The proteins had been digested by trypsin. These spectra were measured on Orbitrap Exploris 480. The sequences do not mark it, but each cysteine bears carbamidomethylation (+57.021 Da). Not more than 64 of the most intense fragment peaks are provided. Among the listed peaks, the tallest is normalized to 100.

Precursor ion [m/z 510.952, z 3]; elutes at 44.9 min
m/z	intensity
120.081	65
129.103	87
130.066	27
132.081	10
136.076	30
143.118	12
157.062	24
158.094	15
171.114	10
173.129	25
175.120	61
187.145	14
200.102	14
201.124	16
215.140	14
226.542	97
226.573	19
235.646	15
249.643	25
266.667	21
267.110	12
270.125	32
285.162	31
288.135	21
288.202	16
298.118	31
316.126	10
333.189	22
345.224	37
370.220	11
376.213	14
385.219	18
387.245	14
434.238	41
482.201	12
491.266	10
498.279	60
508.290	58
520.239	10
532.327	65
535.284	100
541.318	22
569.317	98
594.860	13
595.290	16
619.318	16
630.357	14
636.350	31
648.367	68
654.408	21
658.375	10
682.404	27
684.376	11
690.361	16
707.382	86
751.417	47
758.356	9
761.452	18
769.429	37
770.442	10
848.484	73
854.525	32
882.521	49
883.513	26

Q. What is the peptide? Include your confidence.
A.
#1 TNHEIYLKPFLR	almost certain, 99%

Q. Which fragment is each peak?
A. immonium F (120.081) | immonium Y (136.076) | y1-17 (158.094) | y1 (175.120) | y4^2+ (266.667) | y2 (288.202) | b4 (482.201) | b8-18^2+ (491.266) | y4 (532.327) | b5 (595.290) | y10^2+ (658.375) | b6 (758.356)
Apparently also in the isolation window: RVNQAISLLTTGTR (3+, m/z 510.63): y3 (333.189) | b3 (370.220) | y4 (434.238) | b4 (498.279) | y5 (535.284) | b5 (569.317) | y6 (648.367) | b6 (682.404) | y7 (761.452) | y8 (848.484) | b8 (882.521)